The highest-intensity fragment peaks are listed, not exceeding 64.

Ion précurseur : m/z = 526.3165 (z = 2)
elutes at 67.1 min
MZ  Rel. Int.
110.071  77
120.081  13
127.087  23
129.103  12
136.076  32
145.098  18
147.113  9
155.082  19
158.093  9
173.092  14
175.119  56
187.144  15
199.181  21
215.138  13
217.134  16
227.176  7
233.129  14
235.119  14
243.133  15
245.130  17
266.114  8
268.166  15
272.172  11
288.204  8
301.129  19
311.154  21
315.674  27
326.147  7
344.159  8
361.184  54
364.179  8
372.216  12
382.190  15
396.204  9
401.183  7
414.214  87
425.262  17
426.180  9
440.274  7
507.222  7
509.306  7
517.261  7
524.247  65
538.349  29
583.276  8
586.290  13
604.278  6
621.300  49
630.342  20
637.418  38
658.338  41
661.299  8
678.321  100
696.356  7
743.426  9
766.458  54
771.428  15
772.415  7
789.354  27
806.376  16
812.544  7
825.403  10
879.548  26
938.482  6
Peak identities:
imm H	110.07
a2	145.10
b2-H2O	155.08
y1-NH3	158.09
b2	173.09
y1	175.12
b3-H2O	268.17
y2	288.20
y3	425.26
y7++	440.27
y4	538.35
y5	637.42
y6	766.46
y7	879.55
Matches:
#1 ATLEVIHLR: confident
Elemental formula: C47H82N14O13; Theoretical neutral mass: 1050.6186 Da; Matched intensity: 29%; Bonds covered: 7 of 8
Another precursor seems to contribute: IYHPFIQGPYGER, charge 3, m/z 526.27; its peaks: y3 361.18, b3 414.21, y4 524.25, y5 621.30, b5 658.34, y6 678.32, y7 806.38

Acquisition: The sample comes from Bombyx mori. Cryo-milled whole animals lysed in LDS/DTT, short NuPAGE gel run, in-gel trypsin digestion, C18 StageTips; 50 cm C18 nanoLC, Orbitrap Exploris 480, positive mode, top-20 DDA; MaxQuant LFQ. Sample details: material: whole animal; time: pupa, day 3 post-pupation; stage: pupa. Proteolysis: trypsin. Spectra from Orbitrap Exploris 480, fragmentation method HCD.